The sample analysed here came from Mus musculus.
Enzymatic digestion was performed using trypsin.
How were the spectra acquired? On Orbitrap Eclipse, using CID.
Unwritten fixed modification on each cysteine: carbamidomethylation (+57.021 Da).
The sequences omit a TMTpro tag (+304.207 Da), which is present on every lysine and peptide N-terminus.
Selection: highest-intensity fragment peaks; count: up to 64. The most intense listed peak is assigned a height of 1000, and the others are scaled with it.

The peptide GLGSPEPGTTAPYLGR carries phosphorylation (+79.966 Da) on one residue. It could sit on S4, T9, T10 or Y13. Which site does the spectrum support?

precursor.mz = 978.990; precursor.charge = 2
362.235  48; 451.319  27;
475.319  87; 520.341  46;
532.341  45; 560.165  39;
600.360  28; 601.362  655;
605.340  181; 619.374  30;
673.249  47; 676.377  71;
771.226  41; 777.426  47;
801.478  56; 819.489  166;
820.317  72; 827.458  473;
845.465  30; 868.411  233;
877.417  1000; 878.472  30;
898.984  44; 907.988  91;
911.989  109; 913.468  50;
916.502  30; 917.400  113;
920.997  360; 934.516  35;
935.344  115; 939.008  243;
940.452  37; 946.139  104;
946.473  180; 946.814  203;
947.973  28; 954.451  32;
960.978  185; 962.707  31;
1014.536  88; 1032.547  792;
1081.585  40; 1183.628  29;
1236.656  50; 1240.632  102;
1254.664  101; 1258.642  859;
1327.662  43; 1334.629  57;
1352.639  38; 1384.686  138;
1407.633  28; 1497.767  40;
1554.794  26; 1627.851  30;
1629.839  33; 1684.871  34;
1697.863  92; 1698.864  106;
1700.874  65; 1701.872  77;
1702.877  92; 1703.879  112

It is on S4, making the peptide GLGS[+79.9663]PEPGTTAPYLGR. On the basis of y8 at 878.472, y10 at 1032.547 and y12 at 1258.642, the site that fits is S4, not T9. The signal assigned to y7 at 777.426, y10 at 1032.547 and y12 at 1258.642 is compatible with S4 and not with T10. The site that agrees with y5 at 605.340, y10 at 1032.547 and y12 at 1258.642 is S4 and not Y13.

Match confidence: very strong, 99%
Peak labels: y12 = 1258.642; y10 = 1032.547; b4-H3PO4 = 601.362; b6-H3PO4 = 827.458; y5 = 605.340; y14-H3PO4 = 1384.686; y12-H2O = 1240.632; b11-H3PO4 = 1254.664; y10-H2O = 1014.536; b2 = 475.319; y6 = 676.377; b11-H2O = 1334.629; b1 = 362.235; y7 = 777.426; b3 = 532.341; y13-H3PO4 = 1327.662; y15-H3PO4 = 1497.767; b11 = 1352.639; b15-H3PO4 = 1684.871; b14-H3PO4 = 1627.851; y8 = 878.472; b10-H3PO4 = 1183.628; y13-H2O = 1407.633